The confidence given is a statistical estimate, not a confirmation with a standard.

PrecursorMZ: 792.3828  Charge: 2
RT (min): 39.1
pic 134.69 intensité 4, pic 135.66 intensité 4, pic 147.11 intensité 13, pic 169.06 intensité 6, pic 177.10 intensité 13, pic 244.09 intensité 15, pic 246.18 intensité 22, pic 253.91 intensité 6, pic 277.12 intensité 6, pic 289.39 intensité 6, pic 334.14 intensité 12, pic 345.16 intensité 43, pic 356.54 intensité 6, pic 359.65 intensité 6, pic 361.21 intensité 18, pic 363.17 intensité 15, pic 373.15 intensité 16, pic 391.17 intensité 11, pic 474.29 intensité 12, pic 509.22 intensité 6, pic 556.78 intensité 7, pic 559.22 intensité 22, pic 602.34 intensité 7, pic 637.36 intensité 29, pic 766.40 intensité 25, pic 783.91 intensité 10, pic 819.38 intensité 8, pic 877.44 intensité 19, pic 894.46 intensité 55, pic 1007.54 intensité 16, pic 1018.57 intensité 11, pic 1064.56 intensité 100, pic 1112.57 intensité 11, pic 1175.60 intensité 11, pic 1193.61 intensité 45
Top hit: EGGFEGIQEYLDVK (almost certain)
Chemical formula: C71H106N16O25
Precursor mass error: -0.3 ppm
Cleavages seen: 11 of 13
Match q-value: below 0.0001
Protein match: Succinate-semialdehyde dehydrogenase [NADP(+)] GabD (gabD2, A0A0D8FTL2)
Order not fixed by the main ion series: E1-G3
Peak labels: 147.11 = y1, 169.06 = b2-H2O, 244.09 = b3, 246.18 = y2, 277.12 = internal-FE, 334.14 = internal-GFE, 361.21 = y3, 373.15 = b4-H2O, 474.29 = y4, 559.22 = b6-H2O, 637.36 = y5, 766.40 = y6, 894.46 = y7, 1007.54 = y8, 1064.56 = y9, 1175.60 = y10-H2O, 1193.61 = y10

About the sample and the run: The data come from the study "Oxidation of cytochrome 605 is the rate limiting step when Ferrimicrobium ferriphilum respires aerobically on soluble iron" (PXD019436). organism=Ferrimicrobium acidiphilum DSM 19497. Digestion enzyme: trypsin. Instrument: Orbitrap Fusion; fragmentation: HCD.